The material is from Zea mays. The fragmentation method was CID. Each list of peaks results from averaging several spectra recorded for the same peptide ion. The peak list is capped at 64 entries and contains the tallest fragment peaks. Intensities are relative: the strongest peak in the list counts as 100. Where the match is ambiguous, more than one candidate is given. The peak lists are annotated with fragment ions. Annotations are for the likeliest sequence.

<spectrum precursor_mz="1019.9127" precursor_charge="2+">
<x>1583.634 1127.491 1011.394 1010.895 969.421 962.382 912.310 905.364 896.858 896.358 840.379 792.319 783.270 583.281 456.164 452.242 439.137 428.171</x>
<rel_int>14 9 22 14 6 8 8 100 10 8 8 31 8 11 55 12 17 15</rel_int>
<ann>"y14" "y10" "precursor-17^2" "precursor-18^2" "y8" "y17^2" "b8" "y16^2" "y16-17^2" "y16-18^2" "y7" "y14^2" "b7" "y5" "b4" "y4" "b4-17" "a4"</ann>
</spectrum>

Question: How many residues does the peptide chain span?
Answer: 18 residues in total.

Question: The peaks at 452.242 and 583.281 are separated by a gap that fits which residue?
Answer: For a gap of 131.039, the match is methionine (M), with residue mass 131.040.

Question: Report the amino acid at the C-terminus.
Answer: Lysine, symbol K.

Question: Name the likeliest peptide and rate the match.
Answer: DNPEPDDEGTEQEMGTFK
Assignment confidence: 0.99
Also possible: nothing close